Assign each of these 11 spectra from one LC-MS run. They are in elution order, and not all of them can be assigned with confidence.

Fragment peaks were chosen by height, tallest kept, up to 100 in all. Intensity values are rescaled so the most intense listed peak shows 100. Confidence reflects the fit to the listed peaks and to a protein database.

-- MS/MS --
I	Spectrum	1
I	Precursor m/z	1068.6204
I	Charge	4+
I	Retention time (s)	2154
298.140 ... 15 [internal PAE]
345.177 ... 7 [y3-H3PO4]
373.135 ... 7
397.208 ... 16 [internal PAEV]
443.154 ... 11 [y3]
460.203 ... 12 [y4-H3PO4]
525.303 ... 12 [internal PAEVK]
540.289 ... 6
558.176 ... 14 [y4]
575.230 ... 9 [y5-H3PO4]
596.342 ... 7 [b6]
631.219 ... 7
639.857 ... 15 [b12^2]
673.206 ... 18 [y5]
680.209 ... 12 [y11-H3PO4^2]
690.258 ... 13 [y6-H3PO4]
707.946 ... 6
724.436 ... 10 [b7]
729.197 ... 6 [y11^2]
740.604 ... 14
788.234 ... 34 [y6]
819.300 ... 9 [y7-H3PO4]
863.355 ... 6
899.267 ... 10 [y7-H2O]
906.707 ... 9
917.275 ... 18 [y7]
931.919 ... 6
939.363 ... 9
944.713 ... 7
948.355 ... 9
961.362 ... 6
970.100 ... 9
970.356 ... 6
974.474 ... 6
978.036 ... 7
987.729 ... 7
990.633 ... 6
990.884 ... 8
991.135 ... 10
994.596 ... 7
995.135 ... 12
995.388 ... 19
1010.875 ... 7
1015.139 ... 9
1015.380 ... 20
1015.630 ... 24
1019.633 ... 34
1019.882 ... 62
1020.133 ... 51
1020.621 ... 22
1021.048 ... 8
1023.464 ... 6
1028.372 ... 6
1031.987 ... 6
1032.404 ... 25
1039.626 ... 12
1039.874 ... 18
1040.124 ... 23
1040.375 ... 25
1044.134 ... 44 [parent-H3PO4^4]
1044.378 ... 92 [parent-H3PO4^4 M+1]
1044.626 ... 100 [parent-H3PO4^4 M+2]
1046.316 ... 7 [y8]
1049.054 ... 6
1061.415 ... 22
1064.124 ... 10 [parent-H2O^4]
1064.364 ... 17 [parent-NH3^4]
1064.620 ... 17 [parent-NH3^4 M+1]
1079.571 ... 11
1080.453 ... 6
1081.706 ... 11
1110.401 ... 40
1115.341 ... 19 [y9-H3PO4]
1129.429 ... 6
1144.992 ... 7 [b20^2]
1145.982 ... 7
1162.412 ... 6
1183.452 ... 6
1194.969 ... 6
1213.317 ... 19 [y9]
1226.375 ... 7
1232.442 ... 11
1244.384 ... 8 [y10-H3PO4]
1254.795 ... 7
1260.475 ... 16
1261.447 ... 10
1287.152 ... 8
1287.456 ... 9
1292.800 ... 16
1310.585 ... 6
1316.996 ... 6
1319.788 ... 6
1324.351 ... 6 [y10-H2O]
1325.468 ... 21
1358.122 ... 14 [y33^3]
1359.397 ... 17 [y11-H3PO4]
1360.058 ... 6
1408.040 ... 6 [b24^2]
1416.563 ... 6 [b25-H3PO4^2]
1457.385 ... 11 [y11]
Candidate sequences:
#1 AKPAEVKPAEEKPES[+79.9663]DEEDES[+79.9663]DDEDES[+79.9663]EEDDDS[+79.9663]EK (confidence 0.75)

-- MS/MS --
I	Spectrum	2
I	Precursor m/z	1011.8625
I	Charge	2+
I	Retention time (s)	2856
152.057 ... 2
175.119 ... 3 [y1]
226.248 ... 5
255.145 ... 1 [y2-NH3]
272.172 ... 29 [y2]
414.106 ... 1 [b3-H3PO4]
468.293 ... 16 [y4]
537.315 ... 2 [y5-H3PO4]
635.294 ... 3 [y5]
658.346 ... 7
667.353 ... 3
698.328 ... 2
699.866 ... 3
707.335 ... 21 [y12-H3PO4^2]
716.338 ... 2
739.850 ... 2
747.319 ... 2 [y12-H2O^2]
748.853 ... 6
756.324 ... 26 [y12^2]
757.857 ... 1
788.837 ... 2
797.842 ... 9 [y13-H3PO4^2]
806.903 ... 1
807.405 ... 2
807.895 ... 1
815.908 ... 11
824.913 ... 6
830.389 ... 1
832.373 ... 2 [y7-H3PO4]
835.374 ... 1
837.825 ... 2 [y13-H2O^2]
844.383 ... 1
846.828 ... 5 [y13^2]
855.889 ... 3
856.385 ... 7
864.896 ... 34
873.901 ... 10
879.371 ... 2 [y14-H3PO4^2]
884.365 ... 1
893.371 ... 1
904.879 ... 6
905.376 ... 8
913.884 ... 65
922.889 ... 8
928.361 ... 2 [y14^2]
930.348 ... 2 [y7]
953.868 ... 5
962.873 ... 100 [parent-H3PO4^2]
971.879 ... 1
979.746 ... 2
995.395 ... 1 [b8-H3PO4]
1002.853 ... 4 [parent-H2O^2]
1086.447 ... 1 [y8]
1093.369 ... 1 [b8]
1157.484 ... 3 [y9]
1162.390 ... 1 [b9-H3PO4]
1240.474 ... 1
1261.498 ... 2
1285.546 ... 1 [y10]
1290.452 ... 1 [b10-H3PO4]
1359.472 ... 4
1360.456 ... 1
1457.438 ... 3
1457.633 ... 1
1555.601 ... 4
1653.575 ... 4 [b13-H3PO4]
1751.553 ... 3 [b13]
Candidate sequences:
#1 S[+79.9663]YT[+79.9663]PEQARS[+79.9663]QS[+79.9663]PVPR (confidence 0.99)
Mods: phosphorylation on S1, phosphorylation on T3, phosphorylation on S9 and phosphorylation on S11

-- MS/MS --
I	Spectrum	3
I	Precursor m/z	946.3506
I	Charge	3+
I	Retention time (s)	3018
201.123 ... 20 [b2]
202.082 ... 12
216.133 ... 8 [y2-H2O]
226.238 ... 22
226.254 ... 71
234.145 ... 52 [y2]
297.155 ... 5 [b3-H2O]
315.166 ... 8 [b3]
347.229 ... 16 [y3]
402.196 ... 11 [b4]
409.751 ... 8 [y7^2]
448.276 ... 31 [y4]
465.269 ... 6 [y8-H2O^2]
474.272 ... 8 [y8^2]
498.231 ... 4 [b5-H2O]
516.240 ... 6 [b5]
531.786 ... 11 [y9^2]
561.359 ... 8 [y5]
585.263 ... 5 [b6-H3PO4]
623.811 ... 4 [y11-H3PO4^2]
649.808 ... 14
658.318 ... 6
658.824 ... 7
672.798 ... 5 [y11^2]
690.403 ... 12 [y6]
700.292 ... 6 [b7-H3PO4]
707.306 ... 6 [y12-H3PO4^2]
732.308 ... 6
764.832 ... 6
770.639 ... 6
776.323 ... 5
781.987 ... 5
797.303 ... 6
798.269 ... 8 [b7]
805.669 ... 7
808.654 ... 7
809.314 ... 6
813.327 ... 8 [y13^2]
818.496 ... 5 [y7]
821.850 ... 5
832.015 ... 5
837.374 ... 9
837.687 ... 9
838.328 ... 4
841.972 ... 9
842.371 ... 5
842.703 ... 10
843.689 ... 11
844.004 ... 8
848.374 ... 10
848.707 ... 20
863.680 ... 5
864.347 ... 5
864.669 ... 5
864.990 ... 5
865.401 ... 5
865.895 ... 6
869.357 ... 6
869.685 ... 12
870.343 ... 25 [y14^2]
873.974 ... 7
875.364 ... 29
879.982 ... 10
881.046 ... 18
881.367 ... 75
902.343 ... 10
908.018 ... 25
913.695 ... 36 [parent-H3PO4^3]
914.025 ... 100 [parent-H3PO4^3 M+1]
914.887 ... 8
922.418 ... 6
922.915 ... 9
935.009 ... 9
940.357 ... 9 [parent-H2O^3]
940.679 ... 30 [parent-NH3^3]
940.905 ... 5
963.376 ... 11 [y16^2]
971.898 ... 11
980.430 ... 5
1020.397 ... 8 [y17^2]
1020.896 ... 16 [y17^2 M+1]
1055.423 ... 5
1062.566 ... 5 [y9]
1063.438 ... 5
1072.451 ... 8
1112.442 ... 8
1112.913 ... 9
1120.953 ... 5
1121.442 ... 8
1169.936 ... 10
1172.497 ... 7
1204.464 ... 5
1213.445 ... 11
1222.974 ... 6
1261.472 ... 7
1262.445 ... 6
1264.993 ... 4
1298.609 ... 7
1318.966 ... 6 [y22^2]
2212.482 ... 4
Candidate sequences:
#1 LSNSNS[+79.9663]DNGENNS[+79.9663]S[+79.9663]DDEKEITISK (confidence 0.85)
#2 LSNS[+79.9663]NSDNGENNS[+79.9663]S[+79.9663]DDEKEITISK (confidence 0.10)
The peaks do not settle the modification site.
Mods: phosphorylation on S6, phosphorylation on S13 and phosphorylation on S14
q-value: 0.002

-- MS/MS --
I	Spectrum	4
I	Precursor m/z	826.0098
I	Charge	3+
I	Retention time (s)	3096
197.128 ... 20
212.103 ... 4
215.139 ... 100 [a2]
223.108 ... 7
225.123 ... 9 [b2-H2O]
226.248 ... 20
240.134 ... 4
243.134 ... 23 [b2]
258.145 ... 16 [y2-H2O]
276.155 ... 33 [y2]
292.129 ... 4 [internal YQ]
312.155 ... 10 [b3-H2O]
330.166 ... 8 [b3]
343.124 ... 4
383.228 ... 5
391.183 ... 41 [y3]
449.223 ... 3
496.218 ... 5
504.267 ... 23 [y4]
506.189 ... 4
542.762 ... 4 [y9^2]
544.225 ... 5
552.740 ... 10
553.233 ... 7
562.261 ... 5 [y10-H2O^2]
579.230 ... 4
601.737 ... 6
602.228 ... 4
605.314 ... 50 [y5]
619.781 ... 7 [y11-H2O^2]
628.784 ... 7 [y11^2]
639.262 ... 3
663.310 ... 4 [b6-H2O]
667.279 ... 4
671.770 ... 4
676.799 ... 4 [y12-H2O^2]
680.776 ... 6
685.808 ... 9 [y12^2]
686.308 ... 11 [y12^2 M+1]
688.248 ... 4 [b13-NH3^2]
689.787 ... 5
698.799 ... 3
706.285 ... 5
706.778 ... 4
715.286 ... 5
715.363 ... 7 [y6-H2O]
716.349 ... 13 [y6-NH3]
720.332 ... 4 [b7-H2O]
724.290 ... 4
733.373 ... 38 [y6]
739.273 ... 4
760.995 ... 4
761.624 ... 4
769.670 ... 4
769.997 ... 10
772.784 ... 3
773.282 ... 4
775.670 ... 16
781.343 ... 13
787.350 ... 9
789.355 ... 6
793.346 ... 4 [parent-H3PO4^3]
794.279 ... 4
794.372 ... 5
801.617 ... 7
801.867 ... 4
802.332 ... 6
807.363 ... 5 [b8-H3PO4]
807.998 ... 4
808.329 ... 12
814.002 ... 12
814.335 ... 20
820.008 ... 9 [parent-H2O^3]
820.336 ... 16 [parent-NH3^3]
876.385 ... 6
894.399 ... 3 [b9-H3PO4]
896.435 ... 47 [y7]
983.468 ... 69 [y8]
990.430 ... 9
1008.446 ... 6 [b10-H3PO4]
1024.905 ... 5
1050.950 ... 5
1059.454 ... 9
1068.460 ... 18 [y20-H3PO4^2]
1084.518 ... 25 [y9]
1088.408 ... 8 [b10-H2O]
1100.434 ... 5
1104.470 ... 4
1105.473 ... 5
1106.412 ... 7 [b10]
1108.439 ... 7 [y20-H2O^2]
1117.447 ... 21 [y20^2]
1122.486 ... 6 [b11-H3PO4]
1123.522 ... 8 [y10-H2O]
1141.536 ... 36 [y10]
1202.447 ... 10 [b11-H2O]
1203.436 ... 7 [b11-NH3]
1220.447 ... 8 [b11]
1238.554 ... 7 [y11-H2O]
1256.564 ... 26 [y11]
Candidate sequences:
#1 EISVDHGS[+79.9663]SNNN[+0.9840]GTSYQTLDEK (confidence 0.90)
Mods: phosphorylation on S8 and deamidation on N12
Protein match: Probable receptor-like protein kinase At3g17420 (At3g17420, Q9LRP3)

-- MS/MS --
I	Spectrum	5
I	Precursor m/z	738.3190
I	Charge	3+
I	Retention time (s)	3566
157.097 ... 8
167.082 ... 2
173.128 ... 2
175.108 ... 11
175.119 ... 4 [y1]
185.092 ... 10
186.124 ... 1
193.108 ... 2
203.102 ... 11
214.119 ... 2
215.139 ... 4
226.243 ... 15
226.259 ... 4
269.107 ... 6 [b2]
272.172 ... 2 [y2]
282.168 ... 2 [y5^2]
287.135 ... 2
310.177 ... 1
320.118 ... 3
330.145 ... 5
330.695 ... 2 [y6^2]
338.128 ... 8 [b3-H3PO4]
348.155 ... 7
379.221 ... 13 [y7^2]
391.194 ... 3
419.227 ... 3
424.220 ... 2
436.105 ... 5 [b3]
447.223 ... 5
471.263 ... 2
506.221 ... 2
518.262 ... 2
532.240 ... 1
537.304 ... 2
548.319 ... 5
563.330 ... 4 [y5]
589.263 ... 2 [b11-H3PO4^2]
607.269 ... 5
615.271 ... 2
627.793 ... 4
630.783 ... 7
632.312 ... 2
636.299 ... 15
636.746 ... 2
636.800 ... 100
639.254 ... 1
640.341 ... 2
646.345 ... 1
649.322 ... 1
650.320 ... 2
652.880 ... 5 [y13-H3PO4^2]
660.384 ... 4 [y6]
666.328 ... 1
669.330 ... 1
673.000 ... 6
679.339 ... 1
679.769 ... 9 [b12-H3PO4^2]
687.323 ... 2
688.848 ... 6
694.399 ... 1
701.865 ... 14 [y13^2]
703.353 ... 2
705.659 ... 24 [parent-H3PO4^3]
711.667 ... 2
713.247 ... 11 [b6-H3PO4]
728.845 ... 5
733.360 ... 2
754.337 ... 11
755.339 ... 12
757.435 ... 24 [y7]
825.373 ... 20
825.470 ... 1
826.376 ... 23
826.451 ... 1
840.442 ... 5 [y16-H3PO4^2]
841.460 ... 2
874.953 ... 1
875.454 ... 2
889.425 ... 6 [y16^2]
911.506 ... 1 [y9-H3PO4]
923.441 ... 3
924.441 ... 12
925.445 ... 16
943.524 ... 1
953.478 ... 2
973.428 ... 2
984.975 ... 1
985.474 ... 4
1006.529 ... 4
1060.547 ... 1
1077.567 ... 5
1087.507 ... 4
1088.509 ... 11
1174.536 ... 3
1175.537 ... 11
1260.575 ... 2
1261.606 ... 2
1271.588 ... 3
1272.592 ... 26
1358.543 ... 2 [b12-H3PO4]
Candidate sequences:
#1 HMS[+79.9663]PPT[+79.9663]PPKAAT[+79.9663]PPPPPPR (confidence 0.98)
Mods: phosphorylation on S3, phosphorylation on T6 and phosphorylation on T12
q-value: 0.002
Protein match: Putative extensin (At2g46630, Q9ZNU3)

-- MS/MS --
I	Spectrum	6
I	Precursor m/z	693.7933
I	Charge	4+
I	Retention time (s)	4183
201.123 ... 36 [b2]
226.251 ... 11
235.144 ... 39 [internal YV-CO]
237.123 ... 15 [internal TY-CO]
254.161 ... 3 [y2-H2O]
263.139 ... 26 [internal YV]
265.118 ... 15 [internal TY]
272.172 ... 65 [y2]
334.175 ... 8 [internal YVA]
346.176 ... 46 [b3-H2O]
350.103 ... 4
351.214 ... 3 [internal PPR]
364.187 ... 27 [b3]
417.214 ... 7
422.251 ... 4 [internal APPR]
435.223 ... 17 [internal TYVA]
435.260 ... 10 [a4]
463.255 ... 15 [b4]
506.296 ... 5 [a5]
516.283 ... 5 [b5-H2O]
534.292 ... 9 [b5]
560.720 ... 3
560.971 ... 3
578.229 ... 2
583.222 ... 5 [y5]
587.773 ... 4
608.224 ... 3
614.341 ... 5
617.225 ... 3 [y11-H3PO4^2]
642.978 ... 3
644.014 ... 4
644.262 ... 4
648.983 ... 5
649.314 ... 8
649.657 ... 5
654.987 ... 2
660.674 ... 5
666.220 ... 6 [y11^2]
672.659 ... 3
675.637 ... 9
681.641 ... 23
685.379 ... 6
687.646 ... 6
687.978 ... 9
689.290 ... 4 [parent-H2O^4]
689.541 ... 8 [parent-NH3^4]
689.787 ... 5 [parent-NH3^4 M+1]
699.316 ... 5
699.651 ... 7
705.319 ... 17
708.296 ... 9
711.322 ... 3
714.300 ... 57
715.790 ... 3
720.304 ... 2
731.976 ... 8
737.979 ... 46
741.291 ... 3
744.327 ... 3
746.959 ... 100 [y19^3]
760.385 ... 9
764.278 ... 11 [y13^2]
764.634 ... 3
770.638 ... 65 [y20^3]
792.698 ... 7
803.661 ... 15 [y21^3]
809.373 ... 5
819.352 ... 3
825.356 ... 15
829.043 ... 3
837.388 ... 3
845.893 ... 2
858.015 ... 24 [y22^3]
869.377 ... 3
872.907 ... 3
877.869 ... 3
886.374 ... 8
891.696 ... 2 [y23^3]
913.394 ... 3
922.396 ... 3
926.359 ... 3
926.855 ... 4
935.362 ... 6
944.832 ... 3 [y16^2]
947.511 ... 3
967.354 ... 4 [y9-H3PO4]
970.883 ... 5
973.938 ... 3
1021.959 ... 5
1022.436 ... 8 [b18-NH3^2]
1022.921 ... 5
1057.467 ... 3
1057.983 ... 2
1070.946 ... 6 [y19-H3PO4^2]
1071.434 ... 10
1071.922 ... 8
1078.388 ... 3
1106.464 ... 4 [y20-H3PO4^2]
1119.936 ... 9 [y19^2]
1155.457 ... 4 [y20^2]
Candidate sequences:
#1 VTYVAPPRPPS[+79.9663]PVHEGS[+79.9663]EEGSS[+79.9663]PR (confidence 0.90)
#2 VTYVAPPRPPS[+79.9663]PVHEGS[+79.9663]EEGS[+79.9663]SPR (confidence 0.05)
The peaks do not settle the modification site.
Mods: phosphorylation on S11, phosphorylation on S17 and phosphorylation on S22

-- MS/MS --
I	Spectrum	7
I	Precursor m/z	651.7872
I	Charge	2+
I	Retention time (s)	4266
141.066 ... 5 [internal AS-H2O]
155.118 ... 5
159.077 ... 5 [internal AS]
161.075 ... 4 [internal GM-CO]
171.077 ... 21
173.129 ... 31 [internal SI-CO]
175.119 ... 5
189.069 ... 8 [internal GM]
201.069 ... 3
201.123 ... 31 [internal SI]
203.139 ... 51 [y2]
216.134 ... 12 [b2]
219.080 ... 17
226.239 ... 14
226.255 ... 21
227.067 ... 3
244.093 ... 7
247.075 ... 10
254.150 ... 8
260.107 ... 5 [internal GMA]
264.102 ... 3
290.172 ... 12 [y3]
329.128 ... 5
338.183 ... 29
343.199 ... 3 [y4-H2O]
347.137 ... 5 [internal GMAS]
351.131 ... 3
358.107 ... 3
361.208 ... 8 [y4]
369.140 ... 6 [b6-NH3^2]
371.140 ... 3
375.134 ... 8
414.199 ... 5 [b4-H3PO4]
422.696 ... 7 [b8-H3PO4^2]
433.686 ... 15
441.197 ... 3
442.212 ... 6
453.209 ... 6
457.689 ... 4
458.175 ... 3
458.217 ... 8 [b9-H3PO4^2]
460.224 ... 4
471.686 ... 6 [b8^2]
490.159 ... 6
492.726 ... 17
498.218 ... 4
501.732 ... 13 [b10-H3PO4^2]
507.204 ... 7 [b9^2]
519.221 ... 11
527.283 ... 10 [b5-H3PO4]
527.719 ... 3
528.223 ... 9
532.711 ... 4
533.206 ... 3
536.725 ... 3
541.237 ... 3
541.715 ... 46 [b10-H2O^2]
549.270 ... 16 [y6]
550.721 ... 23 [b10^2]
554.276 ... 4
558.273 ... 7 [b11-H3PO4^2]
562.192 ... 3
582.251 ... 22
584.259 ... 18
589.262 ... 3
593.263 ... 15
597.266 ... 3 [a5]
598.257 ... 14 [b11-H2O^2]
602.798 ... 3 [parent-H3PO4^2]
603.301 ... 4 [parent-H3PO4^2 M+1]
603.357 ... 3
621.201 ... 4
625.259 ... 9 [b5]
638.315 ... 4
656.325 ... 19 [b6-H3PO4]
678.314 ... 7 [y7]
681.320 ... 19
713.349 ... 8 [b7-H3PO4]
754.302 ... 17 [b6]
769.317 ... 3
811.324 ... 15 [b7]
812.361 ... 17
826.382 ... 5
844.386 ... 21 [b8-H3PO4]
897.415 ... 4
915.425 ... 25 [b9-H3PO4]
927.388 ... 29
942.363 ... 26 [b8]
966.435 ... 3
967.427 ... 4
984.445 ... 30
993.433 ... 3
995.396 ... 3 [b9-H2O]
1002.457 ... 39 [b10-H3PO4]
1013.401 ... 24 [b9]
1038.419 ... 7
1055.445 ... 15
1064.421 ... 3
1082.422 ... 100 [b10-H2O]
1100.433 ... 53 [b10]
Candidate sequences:
#1 SKS[+79.9663]ELEGMASIA (confidence 0.95)
Mods: phosphorylation on S3
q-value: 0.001

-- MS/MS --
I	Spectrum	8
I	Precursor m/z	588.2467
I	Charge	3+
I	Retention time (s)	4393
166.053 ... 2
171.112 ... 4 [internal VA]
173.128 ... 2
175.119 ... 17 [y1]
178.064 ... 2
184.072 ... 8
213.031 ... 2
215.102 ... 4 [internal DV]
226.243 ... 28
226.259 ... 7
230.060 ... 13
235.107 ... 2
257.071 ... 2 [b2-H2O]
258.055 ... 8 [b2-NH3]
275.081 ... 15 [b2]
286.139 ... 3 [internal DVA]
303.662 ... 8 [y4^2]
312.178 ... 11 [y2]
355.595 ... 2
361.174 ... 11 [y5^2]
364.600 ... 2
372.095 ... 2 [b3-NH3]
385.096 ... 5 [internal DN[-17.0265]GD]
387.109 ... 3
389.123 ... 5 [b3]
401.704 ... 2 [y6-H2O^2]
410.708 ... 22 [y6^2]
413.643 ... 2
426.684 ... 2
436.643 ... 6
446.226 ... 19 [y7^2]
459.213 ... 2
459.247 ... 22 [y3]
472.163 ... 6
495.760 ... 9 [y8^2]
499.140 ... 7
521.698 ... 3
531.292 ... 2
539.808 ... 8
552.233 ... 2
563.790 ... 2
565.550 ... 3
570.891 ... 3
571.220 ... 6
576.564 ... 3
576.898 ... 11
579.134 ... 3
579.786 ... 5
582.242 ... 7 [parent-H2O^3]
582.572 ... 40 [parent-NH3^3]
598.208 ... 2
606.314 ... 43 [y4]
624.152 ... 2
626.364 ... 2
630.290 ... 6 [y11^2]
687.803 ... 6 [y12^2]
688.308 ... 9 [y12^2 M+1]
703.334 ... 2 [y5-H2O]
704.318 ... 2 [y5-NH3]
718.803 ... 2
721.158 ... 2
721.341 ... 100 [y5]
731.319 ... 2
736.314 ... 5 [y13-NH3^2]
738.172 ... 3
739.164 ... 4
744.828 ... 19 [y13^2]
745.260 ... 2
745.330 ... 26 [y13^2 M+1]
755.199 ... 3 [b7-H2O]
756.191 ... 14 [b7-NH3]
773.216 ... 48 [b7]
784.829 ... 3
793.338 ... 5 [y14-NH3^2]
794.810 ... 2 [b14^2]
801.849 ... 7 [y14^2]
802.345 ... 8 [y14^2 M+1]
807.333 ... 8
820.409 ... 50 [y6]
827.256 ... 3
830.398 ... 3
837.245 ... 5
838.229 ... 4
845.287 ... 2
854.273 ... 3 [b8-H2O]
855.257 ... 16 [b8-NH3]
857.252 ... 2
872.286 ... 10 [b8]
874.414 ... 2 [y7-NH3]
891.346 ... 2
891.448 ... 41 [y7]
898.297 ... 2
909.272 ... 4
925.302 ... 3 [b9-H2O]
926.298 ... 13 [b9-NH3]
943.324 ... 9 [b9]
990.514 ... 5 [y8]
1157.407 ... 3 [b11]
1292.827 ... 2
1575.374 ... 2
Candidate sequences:
#1 C[+57.0215]NNDN[-17.0265]GDVAVDFFHR (confidence 0.70)

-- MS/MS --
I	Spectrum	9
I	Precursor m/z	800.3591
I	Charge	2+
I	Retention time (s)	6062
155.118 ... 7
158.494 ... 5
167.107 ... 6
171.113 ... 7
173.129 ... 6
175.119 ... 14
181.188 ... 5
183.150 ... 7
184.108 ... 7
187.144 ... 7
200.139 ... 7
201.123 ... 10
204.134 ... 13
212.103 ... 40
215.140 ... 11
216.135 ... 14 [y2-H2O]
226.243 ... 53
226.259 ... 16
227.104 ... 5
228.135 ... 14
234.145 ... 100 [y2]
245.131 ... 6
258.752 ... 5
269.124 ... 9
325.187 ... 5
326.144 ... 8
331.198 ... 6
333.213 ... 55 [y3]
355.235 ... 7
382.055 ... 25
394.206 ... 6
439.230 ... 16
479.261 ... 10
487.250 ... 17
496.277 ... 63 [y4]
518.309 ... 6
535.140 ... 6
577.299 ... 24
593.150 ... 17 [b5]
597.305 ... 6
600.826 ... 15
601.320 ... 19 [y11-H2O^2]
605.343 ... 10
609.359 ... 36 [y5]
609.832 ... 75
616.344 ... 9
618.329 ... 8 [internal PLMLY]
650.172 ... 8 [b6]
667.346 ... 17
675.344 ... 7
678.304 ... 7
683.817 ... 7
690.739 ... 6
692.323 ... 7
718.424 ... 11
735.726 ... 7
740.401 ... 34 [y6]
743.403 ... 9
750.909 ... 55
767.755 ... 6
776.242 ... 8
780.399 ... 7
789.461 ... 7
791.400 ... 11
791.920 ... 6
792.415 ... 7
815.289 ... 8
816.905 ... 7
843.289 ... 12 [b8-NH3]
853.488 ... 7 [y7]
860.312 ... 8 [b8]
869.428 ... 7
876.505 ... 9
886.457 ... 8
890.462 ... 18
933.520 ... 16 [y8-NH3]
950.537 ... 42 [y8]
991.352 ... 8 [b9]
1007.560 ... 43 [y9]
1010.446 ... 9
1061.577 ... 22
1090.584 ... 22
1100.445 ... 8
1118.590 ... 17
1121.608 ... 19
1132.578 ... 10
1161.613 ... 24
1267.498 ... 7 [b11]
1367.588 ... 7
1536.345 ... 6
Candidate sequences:
#1 NC[+47.9847]DPDGPLMLYVSK (confidence 0.85)
Mods: trioxidation on C2
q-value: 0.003

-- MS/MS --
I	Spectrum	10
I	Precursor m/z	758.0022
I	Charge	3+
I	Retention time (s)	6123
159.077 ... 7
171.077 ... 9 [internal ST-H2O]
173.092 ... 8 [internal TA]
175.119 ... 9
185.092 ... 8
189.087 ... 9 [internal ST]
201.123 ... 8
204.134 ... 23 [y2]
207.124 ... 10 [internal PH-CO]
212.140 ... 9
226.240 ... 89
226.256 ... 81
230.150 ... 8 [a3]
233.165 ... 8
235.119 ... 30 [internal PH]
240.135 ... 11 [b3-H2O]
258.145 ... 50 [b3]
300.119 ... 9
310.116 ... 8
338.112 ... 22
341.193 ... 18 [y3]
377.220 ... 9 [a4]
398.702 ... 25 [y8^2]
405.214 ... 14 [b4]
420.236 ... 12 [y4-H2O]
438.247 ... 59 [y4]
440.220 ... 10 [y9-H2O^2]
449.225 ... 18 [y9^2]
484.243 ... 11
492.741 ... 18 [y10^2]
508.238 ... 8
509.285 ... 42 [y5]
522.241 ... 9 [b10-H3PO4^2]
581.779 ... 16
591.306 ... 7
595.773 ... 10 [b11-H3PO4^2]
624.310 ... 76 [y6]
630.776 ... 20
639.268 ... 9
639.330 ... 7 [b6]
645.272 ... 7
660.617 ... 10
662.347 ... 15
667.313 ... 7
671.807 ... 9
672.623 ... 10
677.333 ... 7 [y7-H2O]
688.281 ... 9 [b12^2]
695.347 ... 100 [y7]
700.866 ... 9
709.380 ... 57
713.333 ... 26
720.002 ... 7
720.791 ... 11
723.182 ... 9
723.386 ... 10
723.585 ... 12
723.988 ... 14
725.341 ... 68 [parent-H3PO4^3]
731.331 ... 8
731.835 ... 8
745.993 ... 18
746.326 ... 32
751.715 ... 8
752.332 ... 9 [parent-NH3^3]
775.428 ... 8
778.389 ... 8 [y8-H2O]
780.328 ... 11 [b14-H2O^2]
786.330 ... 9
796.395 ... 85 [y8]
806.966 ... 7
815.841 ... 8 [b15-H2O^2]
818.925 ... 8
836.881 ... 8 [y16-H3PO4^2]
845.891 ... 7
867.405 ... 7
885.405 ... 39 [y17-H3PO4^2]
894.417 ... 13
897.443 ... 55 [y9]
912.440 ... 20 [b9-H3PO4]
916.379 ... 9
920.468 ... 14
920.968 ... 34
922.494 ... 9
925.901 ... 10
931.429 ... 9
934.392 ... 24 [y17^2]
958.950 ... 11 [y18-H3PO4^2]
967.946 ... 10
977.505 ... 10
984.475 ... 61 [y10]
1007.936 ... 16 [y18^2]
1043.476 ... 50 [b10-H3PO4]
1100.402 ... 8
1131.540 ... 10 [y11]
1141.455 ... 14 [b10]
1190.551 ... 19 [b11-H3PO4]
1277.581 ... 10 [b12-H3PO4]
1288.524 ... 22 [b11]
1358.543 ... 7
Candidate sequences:
#1 SGIFPHFGS[+79.9663]MFSTTADAPHGK (confidence 0.99)
Mods: phosphorylation on S9
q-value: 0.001
Protein match: Monosaccharide-sensing protein 1 (MSSP1, Q96290)

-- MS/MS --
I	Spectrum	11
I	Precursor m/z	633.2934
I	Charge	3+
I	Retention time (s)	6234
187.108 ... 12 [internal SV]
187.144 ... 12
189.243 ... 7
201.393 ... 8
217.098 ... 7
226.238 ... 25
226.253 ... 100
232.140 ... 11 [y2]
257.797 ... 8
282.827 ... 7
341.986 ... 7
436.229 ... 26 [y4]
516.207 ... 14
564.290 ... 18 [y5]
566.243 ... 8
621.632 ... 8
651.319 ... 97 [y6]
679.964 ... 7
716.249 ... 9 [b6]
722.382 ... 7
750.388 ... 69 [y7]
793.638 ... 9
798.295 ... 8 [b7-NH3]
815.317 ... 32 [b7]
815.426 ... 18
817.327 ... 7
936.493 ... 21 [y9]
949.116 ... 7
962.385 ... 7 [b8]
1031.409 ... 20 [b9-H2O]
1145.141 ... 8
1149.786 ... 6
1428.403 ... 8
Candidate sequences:
#1 N[+0.9840]NQQDDVFSVVSQGFGR (confidence 0.50)
#2 NN[+0.9840]QQDDVFSVVSQGFGR (confidence 0.40)
The peaks do not settle the modification site.

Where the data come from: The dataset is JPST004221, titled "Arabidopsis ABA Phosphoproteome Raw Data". The sample derives from Arabidopsis thaliana. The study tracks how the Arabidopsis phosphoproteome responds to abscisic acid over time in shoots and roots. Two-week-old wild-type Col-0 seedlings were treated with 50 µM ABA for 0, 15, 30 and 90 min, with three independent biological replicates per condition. Phosphopeptides enriched by HAMMOC (hydroxy acid-modified metal oxide chromatography); label-free quantification by data-dependent acquisition on a Q Exactive. Conditions of this sample: strain: Col-0; genotype: wild type; material: root; treatment: abscisic acid (ABA); dose: 50 µM; time: 0 min; extract: phosphopeptide enrichment (HAMMOC). Proteins were cut into peptides with trypsin. Measured on Q Exactive (HCD).